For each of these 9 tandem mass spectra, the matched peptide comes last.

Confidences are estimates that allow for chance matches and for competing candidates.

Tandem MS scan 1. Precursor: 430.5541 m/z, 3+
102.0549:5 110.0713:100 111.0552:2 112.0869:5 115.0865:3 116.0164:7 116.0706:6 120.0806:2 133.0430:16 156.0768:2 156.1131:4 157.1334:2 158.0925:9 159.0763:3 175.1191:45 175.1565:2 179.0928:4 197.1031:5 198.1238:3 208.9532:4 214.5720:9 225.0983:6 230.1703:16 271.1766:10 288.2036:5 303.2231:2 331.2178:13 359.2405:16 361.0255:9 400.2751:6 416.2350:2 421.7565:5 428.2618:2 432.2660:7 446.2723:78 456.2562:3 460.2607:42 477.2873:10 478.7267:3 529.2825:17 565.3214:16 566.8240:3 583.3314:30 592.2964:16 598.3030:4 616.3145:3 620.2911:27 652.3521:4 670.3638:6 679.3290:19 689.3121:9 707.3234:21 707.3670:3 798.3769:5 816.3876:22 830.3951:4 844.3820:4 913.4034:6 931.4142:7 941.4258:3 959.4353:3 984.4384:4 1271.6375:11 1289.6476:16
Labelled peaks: 175.1191 (y1 +R), 288.2036 (y2 +L), 359.2405 (y3 +A), 446.2723 (y4 +S), 583.3314 (y5 +H), 670.3638 (y6 +S), 830.3951 (y7 +C(cam)), 959.4353 (y8 +E), 331.2178 (b1 +(tmt)-T), 460.2607 (b2 +E), 620.2911 (b3 +C(cam)), 707.3234 (b4 +S), 844.3820 (b5 +H), 931.4142 (b6 +S), 158.0925 (y1-17), 271.1766 (y2-17), 428.2618 (y4-18), 565.3214 (y5-18), 652.3521 (y6-18), 941.4258 (y8-18), 689.3121 (b4-18), 913.4034 (b6-18), 984.4384 (b7-18), 303.2231 (a1), 432.2660 (a2), 592.2964 (a3), 679.3290 (a4), 816.3876 (a5), 1289.6476 (precursor), 159.0763 (int(SA)), 197.1031 (int(SH-28)), 225.0983 (int(SH)), 102.0549 (immonium E), 110.0713 (immonium H), 112.0869 (immonium R-17), 133.0430 (immonium C(cam)), 230.1703 (whole tag)
Likeliest peptide: (tmt)-TEC(cam)SHSALR, 0.99

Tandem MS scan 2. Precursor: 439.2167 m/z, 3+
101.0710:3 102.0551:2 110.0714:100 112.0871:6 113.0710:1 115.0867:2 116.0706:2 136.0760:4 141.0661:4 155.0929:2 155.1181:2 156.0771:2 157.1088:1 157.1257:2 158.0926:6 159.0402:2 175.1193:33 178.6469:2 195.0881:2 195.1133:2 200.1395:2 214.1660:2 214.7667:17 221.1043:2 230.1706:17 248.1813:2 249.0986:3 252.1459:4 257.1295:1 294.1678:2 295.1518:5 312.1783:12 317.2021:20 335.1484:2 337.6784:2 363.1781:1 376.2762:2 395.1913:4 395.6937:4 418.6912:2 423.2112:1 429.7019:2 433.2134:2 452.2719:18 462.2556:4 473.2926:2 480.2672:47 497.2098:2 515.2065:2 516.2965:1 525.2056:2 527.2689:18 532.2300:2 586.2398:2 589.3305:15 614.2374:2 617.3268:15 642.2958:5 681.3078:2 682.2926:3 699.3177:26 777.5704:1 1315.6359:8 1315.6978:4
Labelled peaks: 175.1193 (y1 +R), 312.1783 (y2 +H), 527.2689 (y4 +SQ), 642.2958 (y5 +D), 699.3177 (y6 +G), 418.6912 (y7(2+) +H), 317.2021 (b1 +(tmt)-S), 480.2672 (b2 +Y), 617.3268 (b3 +H), 337.6784 (b4(2+) +G), 395.1913 (b5(2+) +D), 157.1088 (y1-18), 158.0926 (y1-17), 294.1678 (y2-18), 295.1518 (y2-17), 423.2112 (y3-17), 681.3078 (y6-18), 682.2926 (y6-17), 462.2556 (b2-18), 429.7019 (b6-18(2+)), 452.2719 (a2), 589.3305 (a3), 433.2134 (precursor-18(3+)), 1315.6359 (precursor), 195.0881 (int(HG)), 101.0710 (immonium Q), 110.0714 (immonium H), 112.0871 (immonium R-17), 136.0760 (immonium Y), 230.1706 (whole tag)
Likeliest peptide: (tmt)-SYHGDSQHR, 0.99

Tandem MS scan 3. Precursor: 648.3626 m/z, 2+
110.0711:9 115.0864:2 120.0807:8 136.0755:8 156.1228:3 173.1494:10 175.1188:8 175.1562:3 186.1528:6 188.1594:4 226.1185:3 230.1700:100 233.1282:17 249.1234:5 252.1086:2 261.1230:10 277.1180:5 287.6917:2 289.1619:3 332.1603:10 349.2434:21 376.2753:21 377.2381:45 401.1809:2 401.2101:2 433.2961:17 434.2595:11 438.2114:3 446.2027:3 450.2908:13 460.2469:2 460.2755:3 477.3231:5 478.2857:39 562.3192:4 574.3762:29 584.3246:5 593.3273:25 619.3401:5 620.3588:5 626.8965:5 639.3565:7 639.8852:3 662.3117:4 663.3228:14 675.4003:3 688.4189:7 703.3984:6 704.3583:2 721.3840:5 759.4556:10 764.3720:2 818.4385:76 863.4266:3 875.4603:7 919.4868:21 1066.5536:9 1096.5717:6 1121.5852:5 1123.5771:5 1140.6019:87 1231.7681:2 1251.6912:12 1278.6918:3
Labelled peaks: 376.2753 (y1 +K(tmt)), 433.2961 (y2 +G), 593.3273 (y3 +C(cam)), 721.3840 (y4 +Q), 818.4385 (y5 +P), 919.4868 (y6 +T), 460.2469 (y6(2+)), 377.2381 (b1 +(tmt)-F), 478.2857 (b2 +T), 703.3984 (b4 +PQ), 863.4266 (b5 +C(cam)), 704.3583 (y4-17), 401.2101 (y5-17(2+)), 460.2755 (b2-18), 349.2434 (a1), 450.2908 (a2), 675.4003 (a4), 639.3565 (precursor-18(2+)), 226.1185 (int(PQ)), 120.0807 (immonium F), 230.1700 (whole tag)
Likeliest peptide: (tmt)-FTPQC(cam)GK(tmt), 0.99

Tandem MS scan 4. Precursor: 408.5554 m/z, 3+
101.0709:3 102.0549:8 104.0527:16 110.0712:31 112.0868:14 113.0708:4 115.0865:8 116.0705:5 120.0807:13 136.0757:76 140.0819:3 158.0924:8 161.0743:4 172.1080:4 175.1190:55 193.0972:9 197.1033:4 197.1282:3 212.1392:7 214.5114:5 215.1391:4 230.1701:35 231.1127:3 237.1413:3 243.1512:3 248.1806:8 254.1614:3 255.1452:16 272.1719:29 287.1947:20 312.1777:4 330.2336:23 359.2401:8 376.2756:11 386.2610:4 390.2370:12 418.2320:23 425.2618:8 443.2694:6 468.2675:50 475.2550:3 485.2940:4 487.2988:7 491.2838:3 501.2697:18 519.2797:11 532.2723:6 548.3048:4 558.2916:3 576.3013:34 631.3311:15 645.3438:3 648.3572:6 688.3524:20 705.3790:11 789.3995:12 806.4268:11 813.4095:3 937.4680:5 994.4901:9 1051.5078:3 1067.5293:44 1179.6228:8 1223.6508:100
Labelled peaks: 175.1190 (y1 +R), 272.1719 (y2 +P), 485.2940 (y4 +GR), 243.1512 (y4(2+)), 648.3572 (y5 +Y), 705.3790 (y6 +G), 806.4268 (y7 +T), 937.4680 (y8 +M), 287.1947 (b1 +(tmt)-G), 418.2320 (b2 +M), 519.2797 (b3 +T), 576.3013 (b4 +G), 158.0924 (y1-17), 254.1614 (y2-18), 255.1452 (y2-17), 468.2675 (y4-17), 631.3311 (y5-17), 688.3524 (y6-17), 789.3995 (y7-17), 501.2697 (b3-18), 558.2916 (b4-18), 390.2370 (a2), 491.2838 (a3), 548.3048 (a4), 1223.6508 (precursor), 104.0527 (immonium M), 112.0868 (immonium R-17), 136.0757 (immonium Y), 230.1701 (whole tag)
Likeliest peptide: (tmt)-GMTGYGRPR, 0.99

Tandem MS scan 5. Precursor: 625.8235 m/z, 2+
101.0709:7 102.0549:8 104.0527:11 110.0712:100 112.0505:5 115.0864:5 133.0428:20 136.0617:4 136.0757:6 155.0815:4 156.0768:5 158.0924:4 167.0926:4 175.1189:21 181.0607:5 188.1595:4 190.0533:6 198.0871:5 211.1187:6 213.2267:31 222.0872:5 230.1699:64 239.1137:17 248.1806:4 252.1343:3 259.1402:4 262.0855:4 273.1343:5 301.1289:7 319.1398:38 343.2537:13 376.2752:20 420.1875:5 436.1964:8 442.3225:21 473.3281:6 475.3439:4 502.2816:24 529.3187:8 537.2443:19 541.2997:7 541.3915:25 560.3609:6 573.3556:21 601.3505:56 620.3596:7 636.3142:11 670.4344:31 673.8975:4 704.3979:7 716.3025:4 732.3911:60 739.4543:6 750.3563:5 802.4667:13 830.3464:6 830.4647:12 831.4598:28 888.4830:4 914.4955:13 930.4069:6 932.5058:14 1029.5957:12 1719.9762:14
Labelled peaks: 319.1398 (y2 +HY), 420.1875 (y3 +T), 502.2816 (b3 +(tmt)-GTN), 601.3505 (b4 +V), 732.3911 (b5 +M), 831.4598 (b6 +V), 932.5058 (b7 +T), 301.1289 (y2-18), 914.4955 (b7-18), 573.3556 (a4), 704.3979 (a5), 104.0527 (immonium M), 110.0712 (immonium H), 136.0757 (immonium Y), 230.1699 (whole tag)
Likeliest peptide: (tmt)-GTNVMVTHY, 0.98

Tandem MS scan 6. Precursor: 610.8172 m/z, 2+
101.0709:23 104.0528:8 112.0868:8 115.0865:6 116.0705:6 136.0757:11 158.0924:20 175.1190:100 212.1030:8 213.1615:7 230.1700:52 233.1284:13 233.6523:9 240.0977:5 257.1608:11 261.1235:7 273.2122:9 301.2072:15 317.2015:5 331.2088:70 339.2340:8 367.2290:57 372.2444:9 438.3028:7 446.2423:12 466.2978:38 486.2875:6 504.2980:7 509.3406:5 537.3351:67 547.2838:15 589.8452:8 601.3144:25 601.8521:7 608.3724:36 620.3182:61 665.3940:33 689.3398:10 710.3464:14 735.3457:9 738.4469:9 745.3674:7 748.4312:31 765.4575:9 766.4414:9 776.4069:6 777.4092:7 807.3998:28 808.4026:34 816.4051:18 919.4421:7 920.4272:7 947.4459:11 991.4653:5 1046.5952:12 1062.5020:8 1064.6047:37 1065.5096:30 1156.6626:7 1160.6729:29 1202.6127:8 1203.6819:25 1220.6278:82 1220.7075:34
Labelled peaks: 175.1190 (y1 +R), 620.3182 (y6), 735.3457 (y7 +N(deam)), 920.4272 (y9 +AN), 301.2072 (b1 +(tmt)-A), 372.2444 (b2 +A), 486.2875 (b3 +N), 601.3144 (b4 +N(deam)), 745.3674 (b6 +GS), 816.4051 (b7 +A), 947.4459 (b8 +M), 158.0924 (y1-17), 257.1608 (y2-17), 273.2122 (a1), 1220.6278 (precursor), 104.0528 (immonium M), 112.0868 (immonium R-17), 230.1700 (whole tag)
Likeliest peptide: (tmt)-AANN(deam)GSAMVR, 0.99

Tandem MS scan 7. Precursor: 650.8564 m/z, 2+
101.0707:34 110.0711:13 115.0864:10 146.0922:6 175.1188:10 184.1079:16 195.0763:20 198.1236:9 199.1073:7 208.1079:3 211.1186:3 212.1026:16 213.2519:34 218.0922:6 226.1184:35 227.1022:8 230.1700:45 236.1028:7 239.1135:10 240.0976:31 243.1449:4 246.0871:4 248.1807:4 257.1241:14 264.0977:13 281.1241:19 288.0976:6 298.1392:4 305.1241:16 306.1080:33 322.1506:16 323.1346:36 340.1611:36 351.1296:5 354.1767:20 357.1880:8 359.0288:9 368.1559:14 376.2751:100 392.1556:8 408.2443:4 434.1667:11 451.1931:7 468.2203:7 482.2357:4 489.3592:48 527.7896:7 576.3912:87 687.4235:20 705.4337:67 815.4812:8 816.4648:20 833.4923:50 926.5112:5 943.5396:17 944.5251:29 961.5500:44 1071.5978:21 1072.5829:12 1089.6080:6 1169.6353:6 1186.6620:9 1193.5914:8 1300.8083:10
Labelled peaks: 376.2751 (y1 +K(tmt)), 489.3592 (y2 +L), 576.3912 (y3 +S), 705.4337 (y4 +E), 833.4923 (y5 +Q), 961.5500 (y6 +Q), 1089.6080 (y7 +Q), 1186.6620 (y8 +P), 212.1026 (b2 +NP), 340.1611 (b3 +Q), 468.2203 (b4 +Q), 687.4235 (y4-18), 815.4812 (y5-18), 816.4648 (y5-17), 408.2443 (y5-18(2+)), 943.5396 (y6-18), 944.5251 (y6-17), 1071.5978 (y7-18), 1072.5829 (y7-17), 1169.6353 (y8-17), 195.0763 (b2-17), 322.1506 (b3-18), 323.1346 (b3-17), 451.1931 (b4-17), 184.1079 (a2), 198.1236 (int(PQ-28)), 226.1184 (int(PQ)), 257.1241 (int(QQ)), 354.1767 (int(PQQ)), 482.2357 (int(PQQQ)), 101.0707 (immonium Q), 230.1700 (whole tag)
Likeliest peptide: NPQQQESLK(tmt), 0.99

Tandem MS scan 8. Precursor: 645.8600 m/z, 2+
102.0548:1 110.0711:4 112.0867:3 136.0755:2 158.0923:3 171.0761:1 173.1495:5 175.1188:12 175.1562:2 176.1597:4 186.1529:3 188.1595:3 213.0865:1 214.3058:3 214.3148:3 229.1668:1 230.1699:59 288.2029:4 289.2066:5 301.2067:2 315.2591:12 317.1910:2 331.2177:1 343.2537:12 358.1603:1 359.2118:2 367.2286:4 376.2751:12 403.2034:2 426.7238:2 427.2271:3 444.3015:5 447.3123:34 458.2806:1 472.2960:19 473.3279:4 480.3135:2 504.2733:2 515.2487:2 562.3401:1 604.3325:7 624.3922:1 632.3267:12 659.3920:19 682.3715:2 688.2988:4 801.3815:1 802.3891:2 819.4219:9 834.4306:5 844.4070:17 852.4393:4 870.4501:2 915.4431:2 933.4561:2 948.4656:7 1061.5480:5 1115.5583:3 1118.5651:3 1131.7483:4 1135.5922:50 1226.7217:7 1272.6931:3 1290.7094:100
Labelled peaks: 376.2751 (y1 +K(tmt)), 447.3123 (y2 +A), 562.3401 (y3 +D), 659.3920 (y4 +P), 819.4219 (y5 +C(cam)), 948.4656 (y6 +E), 343.2537 (b1 +(tmt)-L), 472.2960 (b2 +E), 632.3267 (b3 +C(cam)), 844.4070 (b5 +PD), 915.4431 (b6 +A), 802.3891 (y5-17), 315.2591 (a1), 444.3015 (a2), 604.3325 (a3), 1290.7094 (precursor), 102.0548 (immonium E), 230.1699 (whole tag)
Likeliest peptide: (tmt)-LEC(cam)PDAK(tmt), 0.99

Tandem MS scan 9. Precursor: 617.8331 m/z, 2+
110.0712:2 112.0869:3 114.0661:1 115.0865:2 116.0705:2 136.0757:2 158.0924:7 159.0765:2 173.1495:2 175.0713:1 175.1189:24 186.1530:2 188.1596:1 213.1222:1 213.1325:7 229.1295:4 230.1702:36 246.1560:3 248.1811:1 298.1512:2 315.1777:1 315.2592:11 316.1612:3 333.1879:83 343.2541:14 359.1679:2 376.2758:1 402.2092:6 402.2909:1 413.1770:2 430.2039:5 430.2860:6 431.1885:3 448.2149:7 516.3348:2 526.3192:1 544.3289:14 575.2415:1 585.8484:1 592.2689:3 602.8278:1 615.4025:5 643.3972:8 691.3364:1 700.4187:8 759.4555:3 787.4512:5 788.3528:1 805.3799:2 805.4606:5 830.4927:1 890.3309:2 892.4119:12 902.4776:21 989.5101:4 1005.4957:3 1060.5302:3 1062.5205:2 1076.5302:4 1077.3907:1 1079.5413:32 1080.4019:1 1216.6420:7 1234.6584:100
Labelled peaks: 175.1189 (y1 +R), 246.1560 (y2 +A), 333.1879 (y3 +S), 448.2149 (y4 +N(deam)), 592.2689 (y6 +GS), 691.3364 (y7 +V), 805.3799 (y8 +N), 892.4119 (y9 +S), 343.2541 (b1 +(tmt)-I), 430.2860 (b2 +S), 544.3289 (b3 +N), 643.3972 (b4 +V), 700.4187 (b5 +G), 787.4512 (b6 +S), 902.4776 (b7 +N(deam)), 989.5101 (b8 +S), 158.0924 (y1-17), 229.1295 (y2-17), 315.1777 (y3-18), 316.1612 (y3-17), 430.2039 (y4-18), 431.1885 (y4-17), 575.2415 (y6-17), 788.3528 (y8-17), 526.3192 (b3-18), 315.2592 (a1), 402.2909 (a2), 516.3348 (a3), 615.4025 (a4), 759.4555 (a6), 1234.6584 (precursor), 159.0765 (int(SA)), 112.0869 (immonium R-17), 230.1702 (whole tag)
Likeliest peptide: (tmt)-ISNVGSN(deam)SAR, 0.99

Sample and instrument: The specimen is from Homo sapiens. The digestion used trypsin. The mass spectrometer was Q Exactive HF-X. Processing: isotope clusters collapsed and converted to charge 1; other peaks left as measured.